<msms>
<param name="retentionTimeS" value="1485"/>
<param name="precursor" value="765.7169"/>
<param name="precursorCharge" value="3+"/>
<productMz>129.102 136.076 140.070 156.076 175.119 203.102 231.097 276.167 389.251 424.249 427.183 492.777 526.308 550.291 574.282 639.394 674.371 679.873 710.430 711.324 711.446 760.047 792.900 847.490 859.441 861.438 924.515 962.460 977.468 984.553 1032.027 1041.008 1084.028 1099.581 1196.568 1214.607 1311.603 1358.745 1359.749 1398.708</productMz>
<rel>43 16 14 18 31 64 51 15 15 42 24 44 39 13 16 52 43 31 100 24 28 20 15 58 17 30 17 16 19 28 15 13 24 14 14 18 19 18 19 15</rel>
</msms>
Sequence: KSGVSDHWALDDHHALHLTR 0.99
Mods: none
Share of listed intensity explained: 57%
Backbone bonds with an ion: 15 of 19
Protein: Methylcrotonoyl-CoA carboxylase beta chain, mitochondrial (MCCC2, Q9HCC0)
Protein positions: 269-288
Protein's organism: Homo sapiens
Assignments:
175.119 y1
276.167 y2
389.251 y3
424.249 y7++
492.777 y8++
526.308 y4
550.291 y9++
574.282 b6
639.394 y5
710.430 y6
760.047 precursor-NH3+++
792.900 y13++
847.490 y7
861.438 y14++
962.460 y16++
984.553 y8
1084.028 y19++
1099.581 y9
1196.568 b11
1214.607 y10
1311.603 b12
1398.708 y12

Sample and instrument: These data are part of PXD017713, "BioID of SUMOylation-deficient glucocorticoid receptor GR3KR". Species of origin: Homo sapiens. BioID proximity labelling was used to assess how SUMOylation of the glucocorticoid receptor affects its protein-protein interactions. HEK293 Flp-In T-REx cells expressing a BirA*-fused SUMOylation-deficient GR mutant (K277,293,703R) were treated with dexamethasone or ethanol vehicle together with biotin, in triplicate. Sample conditions: strain: Flp-In 293 T-REx; material: cells; genotype: BirA*-GR3KR SUMOylation-deficient glucocorticoid receptor (K277,293,703R), tetracycline-inducible; treatment: vehicle (ethanol); time: 6 h; extract: Strep-Tactin biotin pull-down. For digestion, trypsin was used. Acquisition: HCD on LTQ Orbitrap Elite.